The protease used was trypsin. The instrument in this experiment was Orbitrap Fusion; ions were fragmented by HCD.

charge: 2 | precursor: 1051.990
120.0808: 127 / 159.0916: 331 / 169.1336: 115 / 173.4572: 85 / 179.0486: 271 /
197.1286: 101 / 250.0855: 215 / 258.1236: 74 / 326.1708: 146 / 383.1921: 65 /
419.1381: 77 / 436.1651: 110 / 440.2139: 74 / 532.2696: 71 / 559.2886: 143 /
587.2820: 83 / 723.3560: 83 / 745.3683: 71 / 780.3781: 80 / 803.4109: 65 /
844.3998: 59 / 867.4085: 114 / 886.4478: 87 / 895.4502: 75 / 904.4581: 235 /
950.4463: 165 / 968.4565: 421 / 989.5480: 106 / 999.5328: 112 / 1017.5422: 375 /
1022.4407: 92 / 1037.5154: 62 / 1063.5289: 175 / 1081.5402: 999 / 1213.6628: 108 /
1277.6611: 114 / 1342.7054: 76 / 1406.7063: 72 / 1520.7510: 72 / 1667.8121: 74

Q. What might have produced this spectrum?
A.
1. [+229.1629]-SGM[+15.9949]TTGSTLPVEGGFWAC[+57.0215] (confidence 99%)

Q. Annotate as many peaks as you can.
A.
ion	m/z
imm(F)	120.0808
imm(W)	159.0916
int(PV-CO)	169.1336
y1	179.0486
int(PV)	197.1286
y2	250.0855
int(WA)	258.1236
int(PVE)	326.1708
int(PVEG)	383.1921
y3	436.1651
int(PVEGG)	440.2139
int(PVEGGF)	587.2820
b5	723.3560
b6	780.3781
b7-CH4SO	803.4109
b7	867.4085
b8-CH4SO	904.4581
b8-H2O	950.4463
b8	968.4565
b9-CH4SO	1017.5422
y9	1022.4407
b9-H2O	1063.5289
b9	1081.5402
b11-CH4SO	1213.6628
b11	1277.6611
b12-CH4SO	1342.7054
b12	1406.7063
b14	1520.7510
b15	1667.8121